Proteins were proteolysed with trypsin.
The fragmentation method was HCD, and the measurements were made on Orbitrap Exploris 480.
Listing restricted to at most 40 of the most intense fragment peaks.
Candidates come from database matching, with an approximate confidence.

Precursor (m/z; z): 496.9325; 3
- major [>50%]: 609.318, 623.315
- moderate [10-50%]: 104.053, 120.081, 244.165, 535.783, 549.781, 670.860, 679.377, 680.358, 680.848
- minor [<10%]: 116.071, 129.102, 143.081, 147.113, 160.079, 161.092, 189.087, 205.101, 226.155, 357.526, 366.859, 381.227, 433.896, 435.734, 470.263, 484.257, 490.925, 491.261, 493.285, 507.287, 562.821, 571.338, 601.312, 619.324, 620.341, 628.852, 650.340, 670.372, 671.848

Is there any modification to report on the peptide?
No modifications to list.

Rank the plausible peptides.
MTDRPLRPMFPK (confidence 99%)

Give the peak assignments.
147.113 [y1], 244.165 [y2], 619.324 [y5], 493.285 [y8++], 571.338 [y9++], 381.227 [y9+++], 628.852 [y10++], 679.377 [y11++], 435.734 [b7++], 484.257 [b8++], 549.781 [b9++], 623.315 [b10++], 671.848 [b11++], 129.102 [y1-H2O], 226.155 [y2-H2O], 562.821 [y9-NH3++], 620.341 [y10-NH3++], 670.372 [y11-H2O++], 670.860 [y11-NH3++], 205.101 [a2], 490.925 [p-H2O+++], 491.261 [p-NH3+++], 104.053 [imm. M], 120.081 [imm. F]